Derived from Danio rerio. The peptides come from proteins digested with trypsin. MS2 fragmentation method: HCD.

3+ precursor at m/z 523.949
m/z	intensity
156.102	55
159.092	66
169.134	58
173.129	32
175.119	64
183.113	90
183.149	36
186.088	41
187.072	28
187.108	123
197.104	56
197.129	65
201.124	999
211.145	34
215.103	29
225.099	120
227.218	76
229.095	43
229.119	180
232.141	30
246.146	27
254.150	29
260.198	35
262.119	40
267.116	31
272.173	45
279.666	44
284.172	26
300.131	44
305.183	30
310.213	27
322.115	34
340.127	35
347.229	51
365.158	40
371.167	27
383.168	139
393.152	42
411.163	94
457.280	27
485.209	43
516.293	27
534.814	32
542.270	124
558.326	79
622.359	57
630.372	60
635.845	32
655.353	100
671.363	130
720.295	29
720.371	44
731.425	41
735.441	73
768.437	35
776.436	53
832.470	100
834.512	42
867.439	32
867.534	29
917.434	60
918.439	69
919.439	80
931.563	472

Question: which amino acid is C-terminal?
K = lysine.

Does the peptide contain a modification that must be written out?
No modification to report.

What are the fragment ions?
201.124	a2
931.563	y8
229.119	b2
671.363	y12++
225.099	internal SH
411.163	internal ADSH
735.441	y6
197.129	internal PV
169.134	internal PV-CO
622.359	y5
197.104	internal SH-CO
347.229	y3
834.512	y7
340.127	internal DSH
260.198	y2
322.115	internal DSH-H2O
635.845	y11++
534.814	y9++
187.072	internal AD
310.213	internal PVL
457.280	y4-H2O

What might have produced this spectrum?
1. DLADSHPVLFQSLK: very strong

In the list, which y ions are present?
y2, y3, y5, y6, y7, y8, y9, y11 and y12.

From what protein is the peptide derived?
Ubiquitin-protein ligase E3A (ube3a, Q5U398), residues 632 to 645.

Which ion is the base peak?
The peak at m/z 201.124 comes from a2, that is, the first 2 residues (DL), charge 1+, minus CO.